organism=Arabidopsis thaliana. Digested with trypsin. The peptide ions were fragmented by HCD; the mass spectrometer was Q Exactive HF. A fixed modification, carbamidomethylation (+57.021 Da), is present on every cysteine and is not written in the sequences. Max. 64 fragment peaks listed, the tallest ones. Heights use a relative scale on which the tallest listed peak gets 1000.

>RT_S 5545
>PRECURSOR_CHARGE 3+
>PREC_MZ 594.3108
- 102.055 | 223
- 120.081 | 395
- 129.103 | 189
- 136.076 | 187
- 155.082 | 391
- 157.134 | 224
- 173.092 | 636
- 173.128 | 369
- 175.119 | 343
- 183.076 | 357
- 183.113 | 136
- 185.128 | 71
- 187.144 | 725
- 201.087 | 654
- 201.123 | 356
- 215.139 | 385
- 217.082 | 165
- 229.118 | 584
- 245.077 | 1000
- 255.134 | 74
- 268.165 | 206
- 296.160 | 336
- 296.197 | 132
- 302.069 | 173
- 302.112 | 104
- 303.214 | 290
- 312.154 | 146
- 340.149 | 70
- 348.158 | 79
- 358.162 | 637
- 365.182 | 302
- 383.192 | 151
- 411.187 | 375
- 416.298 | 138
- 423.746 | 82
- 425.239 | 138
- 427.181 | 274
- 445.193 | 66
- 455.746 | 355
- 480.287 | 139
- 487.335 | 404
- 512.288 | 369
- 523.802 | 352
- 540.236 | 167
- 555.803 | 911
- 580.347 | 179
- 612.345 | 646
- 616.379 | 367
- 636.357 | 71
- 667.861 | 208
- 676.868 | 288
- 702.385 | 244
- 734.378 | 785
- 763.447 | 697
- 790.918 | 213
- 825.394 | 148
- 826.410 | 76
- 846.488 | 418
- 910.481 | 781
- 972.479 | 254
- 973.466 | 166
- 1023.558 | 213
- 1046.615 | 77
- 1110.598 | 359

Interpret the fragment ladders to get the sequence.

From precursor m/z 594.3108 and charge 3+, the neutral mass comes to 1779.911 Da.

y series, C-terminal end first, starting from the mass of water plus a proton (19.018):
y1 175.119: +156.101 = R
y2 303.214: +128.095 = K
y3 416.298: +113.084 = L/I
y4 487.335: +71.037 = A
y5 616.379: +129.044 = E
y6 763.447: +147.068 = F
y7 910.481: +147.034 = M(+15.99)
y8 1023.558: +113.077 = L/I
y9 1110.598: +87.040 = S
Last y ion to MH+: 670.32 = a gap, left open

From these steps alone: (670.32 Da)SLM[Oxidation]FEALKR. Any L could be I.

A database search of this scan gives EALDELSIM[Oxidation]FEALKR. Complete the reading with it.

670.32 = EALDEL (calculated 670.317)
Peptide mass: 1779.908 Da (calculated).

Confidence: 99%
Assigned peaks: a1 (102.055), immonium F (120.081), int. AL-CO (157.134), a2 (173.092), int. LS-CO (173.128), y1 (175.119), b2-H2O (183.076), int. LS-H2O (183.113), int. AL (185.128), b2 (201.087), int. LS (201.123), int. DE-CO (217.082), int. LD (229.118), int. DE (245.077), b3-H2O (296.160), y2 (303.214), int. LDE-H2O (340.149), int. SIM[Oxidation] (348.158), int. LDE (358.162), b4-H2O (411.187), y3 (416.298), y7-CH4SO++ (423.746), int. DELS (445.193), y7++ (455.746), y8-CH4SO++ (480.287), y4 (487.335), y8++ (512.288), y9-CH4SO++ (523.802), b5-H2O (540.236), y9++ (555.803), y10-CH4SO++ (580.347), y10++ (612.345), y5 (616.379), y11-H2O++ (667.861), y11++ (676.868), y12-CH4SO++ (702.385), y12++ (734.378), y6 (763.447), y13++ (790.918), y7-CH4SO (846.488), y7 (910.481), y8 (1023.558), y9 (1110.598)